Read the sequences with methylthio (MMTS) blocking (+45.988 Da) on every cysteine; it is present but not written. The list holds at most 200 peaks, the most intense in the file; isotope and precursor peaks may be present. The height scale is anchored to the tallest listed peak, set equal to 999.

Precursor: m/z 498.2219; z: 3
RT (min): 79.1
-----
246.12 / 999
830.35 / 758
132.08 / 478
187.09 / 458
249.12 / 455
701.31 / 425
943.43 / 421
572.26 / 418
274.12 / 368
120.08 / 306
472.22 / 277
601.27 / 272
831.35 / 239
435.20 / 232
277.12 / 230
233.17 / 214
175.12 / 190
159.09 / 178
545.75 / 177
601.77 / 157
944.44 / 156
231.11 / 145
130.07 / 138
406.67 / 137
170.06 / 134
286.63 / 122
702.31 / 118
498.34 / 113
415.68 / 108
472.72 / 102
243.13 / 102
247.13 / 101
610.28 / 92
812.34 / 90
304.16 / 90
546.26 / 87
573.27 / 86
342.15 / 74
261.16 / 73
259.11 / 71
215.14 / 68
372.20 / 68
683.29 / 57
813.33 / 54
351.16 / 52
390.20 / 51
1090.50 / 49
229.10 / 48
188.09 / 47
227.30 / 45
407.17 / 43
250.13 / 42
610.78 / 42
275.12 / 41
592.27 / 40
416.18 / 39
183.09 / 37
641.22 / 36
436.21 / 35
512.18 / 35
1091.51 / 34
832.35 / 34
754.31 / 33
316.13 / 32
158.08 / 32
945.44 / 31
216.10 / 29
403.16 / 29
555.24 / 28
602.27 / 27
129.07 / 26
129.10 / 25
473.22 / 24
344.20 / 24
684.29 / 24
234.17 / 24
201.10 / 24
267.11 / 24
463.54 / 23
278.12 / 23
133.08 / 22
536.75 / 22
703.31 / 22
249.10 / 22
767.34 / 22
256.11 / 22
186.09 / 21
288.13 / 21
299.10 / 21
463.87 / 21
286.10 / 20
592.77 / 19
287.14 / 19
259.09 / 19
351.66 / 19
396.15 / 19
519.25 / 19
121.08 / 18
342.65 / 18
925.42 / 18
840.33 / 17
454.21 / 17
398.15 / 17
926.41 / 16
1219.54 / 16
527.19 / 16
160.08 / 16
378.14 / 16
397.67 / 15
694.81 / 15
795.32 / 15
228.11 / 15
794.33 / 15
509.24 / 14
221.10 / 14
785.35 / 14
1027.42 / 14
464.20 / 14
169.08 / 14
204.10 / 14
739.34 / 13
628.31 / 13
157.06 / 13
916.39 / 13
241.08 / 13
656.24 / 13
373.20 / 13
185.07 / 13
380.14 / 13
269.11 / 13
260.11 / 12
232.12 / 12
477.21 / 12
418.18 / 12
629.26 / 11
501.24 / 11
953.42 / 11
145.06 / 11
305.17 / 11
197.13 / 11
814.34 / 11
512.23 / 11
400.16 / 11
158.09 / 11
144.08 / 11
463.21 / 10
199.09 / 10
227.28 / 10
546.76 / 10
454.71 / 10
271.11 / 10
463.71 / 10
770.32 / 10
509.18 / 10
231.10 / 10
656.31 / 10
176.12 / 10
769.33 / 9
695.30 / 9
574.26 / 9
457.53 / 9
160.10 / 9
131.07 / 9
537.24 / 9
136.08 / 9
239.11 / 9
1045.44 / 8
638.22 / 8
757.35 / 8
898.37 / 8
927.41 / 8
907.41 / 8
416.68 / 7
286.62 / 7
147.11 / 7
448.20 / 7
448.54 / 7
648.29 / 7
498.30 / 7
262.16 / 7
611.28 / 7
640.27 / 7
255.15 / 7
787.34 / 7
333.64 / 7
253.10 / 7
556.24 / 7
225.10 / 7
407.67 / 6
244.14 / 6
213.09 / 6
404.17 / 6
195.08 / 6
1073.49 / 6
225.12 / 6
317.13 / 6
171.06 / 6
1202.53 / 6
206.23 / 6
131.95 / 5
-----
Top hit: SWEFLEEHMER, 0.99
Precursor mass error: -0.9 ppm; Backbone bonds with an ion: 9 of 10; Measured neutral mass: 1491.644 Da
Assigned peaks:
120.08 → Imm-F
121.08 → Imm-F isotope
158.09 → y1-NH3
159.09 → Imm-W
160.10 → Imm-W isotope
175.12 → y1
176.12 → y1 isotope
215.14 → internal LE-CO
225.12 → internal LE-H2O
231.10 → internal EE-CO
233.17 → internal FL-CO
234.17 → internal FL-CO isotope
239.11 → internal EH-CO
241.08 → internal EE-H2O
243.13 → internal LE
244.14 → internal LE isotope
246.12 → a2
247.13 → a2 isotope
249.10 → internal EH-H2O
249.12 → internal EF-CO
250.13 → internal EF-CO isotope
256.11 → b2-H2O
259.09 → internal EE
259.11 → internal EF-H2O
260.11 → internal EF-H2O isotope
261.16 → internal FL
262.16 → internal FL isotope
267.11 → internal EH
269.11 → internal HM
274.12 → b2
275.12 → b2 isotope
277.12 → internal EF
278.12 → internal EF isotope
286.63 → y4²⁺
287.14 → y4²⁺ isotope
288.13 → internal WE-CO
304.16 → y2
305.17 → y2 isotope
316.13 → internal WE
317.13 → internal WE isotope
342.15 → y5-H2O²⁺
342.65 → y5-H2O²⁺ isotope
351.16 → y5²⁺
351.66 → y5²⁺ isotope
372.20 → internal EFL-H2O
373.20 → internal EFL-H2O isotope
378.14 → internal EEH-H2O
380.14 → internal EHM-H2O
390.20 → internal EFL
396.15 → internal EEH
398.15 → internal EHM
403.16 → b3
404.17 → b3 isotope
406.67 → y6-H2O²⁺
407.17 → y6-H2O²⁺ isotope
407.67 → y6-H2O²⁺ 2nd isotope
415.68 → y6²⁺
416.18 → y6²⁺ isotope
416.68 → y6²⁺ 2nd isotope
418.18 → y3-NH3
435.20 → y3
436.21 → y3 isotope
472.22 → y7²⁺
472.72 → y7²⁺ isotope
473.22 → y7²⁺ 2nd isotope
509.24 → internal LEEH
519.25 → internal EFLE
527.19 → internal EEHM
536.75 → y8-H2O²⁺
545.75 → y8²⁺
546.26 → y8²⁺ isotope
546.76 → y8²⁺ 2nd isotope
555.24 → y4-NH3
556.24 → y4-NH3 isotope
572.26 → y4
573.27 → y4 isotope
601.27 → y9-H2O²⁺
601.77 → y9-H2O²⁺ isotope
602.27 → y9-H2O²⁺ 2nd isotope
610.28 → y9²⁺
610.78 → y9²⁺ isotope
611.28 → y9²⁺ 2nd isotope
683.29 → y5-H2O
694.81 → y10-NH3²⁺
695.30 → y10-NH3²⁺ isotope
701.31 → y5
702.31 → y5 isotope
703.31 → y5 2nd isotope
812.34 → y6-H2O
830.35 → y6
831.35 → y6 isotope
832.35 → y6 2nd isotope
925.42 → y7-H2O
926.41 → y7-NH3
927.41 → y7-NH3 isotope
943.43 → y7
944.44 → y7 isotope
945.44 → y7 2nd isotope
1090.50 → y8
1091.51 → y8 isotope
1219.54 → y9

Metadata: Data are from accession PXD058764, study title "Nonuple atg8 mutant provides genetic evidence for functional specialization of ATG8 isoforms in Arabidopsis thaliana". The sample under study is from Arabidopsis thaliana. The study tests whether the nine ATG8 isoforms of Arabidopsis thaliana have specialised functions, using a nonuple atg8 mutant complemented with single isoforms. Proximity labelling proteomics (TurboID fused to ATG8A or ATG8H, with TurboID alone as control) in seedlings under nitrogen starvation or control medium identifies isoform-specific interactors. Sample conditions: strain: Col-0; material: seedlings, 7-day-old; extract: streptavidin pull-down of biotinylated proteins, on-bead trypsin digest. Protein cleavage by trypsin. Mass spectrometer: Orbitrap Exploris 480. Fragmentation method: HCD.